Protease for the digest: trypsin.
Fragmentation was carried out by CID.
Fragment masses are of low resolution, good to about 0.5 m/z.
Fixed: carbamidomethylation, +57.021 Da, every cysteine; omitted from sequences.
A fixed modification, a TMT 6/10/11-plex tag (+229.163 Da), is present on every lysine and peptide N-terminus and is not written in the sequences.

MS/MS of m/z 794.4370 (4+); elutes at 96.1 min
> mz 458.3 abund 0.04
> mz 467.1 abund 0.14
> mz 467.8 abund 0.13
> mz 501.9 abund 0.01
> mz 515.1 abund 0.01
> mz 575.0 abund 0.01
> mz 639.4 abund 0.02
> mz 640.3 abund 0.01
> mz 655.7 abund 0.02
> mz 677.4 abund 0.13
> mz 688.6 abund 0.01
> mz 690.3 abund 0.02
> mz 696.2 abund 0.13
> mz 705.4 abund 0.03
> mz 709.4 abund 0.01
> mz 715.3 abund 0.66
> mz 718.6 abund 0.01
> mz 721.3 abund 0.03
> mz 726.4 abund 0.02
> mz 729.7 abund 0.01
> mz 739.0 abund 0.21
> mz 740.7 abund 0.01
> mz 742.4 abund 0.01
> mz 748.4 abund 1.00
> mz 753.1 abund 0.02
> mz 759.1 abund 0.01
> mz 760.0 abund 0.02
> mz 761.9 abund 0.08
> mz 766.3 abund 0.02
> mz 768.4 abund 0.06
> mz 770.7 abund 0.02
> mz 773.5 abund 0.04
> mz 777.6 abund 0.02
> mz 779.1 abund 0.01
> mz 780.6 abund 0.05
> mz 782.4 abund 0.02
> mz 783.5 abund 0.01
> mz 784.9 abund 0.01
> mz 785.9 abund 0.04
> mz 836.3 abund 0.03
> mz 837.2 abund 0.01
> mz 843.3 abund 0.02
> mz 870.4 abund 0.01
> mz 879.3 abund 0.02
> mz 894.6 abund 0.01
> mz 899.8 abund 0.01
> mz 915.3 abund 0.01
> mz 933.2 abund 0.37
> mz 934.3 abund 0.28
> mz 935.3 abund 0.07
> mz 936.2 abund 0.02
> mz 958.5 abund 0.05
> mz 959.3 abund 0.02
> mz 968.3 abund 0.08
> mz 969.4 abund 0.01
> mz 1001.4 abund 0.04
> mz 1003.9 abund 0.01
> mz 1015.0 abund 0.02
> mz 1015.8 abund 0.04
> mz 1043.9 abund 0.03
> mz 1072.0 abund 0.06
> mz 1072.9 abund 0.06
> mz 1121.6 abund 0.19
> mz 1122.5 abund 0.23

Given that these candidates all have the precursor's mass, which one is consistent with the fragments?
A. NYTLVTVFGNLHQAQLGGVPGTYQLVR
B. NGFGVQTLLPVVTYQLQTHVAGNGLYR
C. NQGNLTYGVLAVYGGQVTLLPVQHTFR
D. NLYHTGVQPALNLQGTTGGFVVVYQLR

The answer is A.

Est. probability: 99%
Explained peaks: 467.1 is y8++, 721.3 is b4, 836.3 is y7, 837.2 is y7 isotope, 933.2 is y8, 934.3 is y8 isotope, 958.5 is b15++, 1015.0 is b16++, 1072.0 is b18++, 1121.6 is b19++